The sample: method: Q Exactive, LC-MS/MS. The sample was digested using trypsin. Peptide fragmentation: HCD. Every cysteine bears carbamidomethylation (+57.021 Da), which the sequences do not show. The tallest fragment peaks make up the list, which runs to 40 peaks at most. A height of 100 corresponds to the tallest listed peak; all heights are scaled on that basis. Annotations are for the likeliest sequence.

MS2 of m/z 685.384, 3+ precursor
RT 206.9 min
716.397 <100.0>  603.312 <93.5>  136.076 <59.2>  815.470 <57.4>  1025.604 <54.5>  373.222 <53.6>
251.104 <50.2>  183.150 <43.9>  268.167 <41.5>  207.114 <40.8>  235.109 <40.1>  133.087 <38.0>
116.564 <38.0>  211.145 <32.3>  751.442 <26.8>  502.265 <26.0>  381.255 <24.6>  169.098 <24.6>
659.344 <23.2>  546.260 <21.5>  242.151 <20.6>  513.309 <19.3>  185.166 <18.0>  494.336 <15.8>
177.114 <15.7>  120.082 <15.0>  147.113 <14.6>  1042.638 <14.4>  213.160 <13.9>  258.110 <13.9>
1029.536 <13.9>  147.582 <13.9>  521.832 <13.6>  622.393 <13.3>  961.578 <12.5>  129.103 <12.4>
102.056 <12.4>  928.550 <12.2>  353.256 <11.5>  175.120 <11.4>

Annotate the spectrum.
175.120 [y1], 373.222 [y3], 502.265 [y4], 603.312 [y5], 716.397 [y6], 815.470 [y7], 928.550 [y8], 1025.604 [y9], 513.309 [y9^2], 546.260 [b5], 659.344 [b6], 1029.536 [b9], 251.104 [a2], 169.098 [int PA], 183.150 [int PL-28], 185.166 [int VI-28], 211.145 [int PL], 213.160 [int VI], 242.151 [int IQ], 258.110 [int QE], 268.167 [int PAV], 381.255 [int PAVI], 494.336 [int PAVII], 622.393 [int PAVIIQ], 102.056 [imm(E)], 136.076 [imm(Y)]

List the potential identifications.
N(deam)YPAVIIQEPLVLTEPTR
Chance of being right: 99%

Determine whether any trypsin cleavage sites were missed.
The peptide contains none.

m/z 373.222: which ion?
The identity of the m/z 373.222 peak is y3: the last 3 residues (PTR), charge 1+.